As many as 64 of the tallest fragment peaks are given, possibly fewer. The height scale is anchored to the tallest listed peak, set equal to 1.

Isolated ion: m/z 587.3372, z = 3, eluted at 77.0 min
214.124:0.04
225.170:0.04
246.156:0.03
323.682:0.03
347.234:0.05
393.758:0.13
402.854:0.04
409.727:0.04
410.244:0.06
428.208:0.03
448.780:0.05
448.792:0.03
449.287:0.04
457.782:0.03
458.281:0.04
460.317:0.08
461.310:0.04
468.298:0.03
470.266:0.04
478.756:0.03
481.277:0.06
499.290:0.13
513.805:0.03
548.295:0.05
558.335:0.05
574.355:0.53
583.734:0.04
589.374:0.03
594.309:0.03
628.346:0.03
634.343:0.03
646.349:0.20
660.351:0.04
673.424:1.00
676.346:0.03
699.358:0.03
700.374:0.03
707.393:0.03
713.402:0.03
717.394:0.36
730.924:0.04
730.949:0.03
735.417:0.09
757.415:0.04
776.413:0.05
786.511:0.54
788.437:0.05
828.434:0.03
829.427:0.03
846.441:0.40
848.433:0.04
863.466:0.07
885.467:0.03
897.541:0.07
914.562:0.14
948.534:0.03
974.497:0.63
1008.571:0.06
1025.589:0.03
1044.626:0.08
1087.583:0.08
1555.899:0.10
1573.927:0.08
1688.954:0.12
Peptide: ADLKAFAEQLVNLTVK
Conf.: confident, 99%
Mods: none
Calculated mass: 1758.9880 Da
Precursor mass error: +1.0 ppm
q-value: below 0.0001
Precursor neutral mass: 1758.990 Da
Assigned peaks: [(323.682, "b6^2"), (347.234, "y3"), (393.758, "y7^2"), (410.244, "b4-H2O"), (448.780, "y8-H2O^2"), (457.782, "y8^2"), (460.317, "y4"), (481.277, "b5-H2O"), (499.290, "b5"), (574.355, "y5"), (628.346, "b6-H2O"), (646.349, "b6"), (673.424, "y6"), (700.374, "b7-NH3"), (707.393, "b13^2"), (717.394, "b7"), (730.924, "y13^2"), (786.511, "y7"), (828.434, "b8-H2O"), (846.441, "b8"), (897.541, "y8-NH3"), (914.562, "y8"), (974.497, "b9"), (1025.589, "y9-H2O"), (1087.583, "b10"), (1555.899, "y14-H2O"), (1573.927, "y14"), (1688.954, "y15")]

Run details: The enzyme used for digestion was trypsin. The instrument used was timsTOF Pro.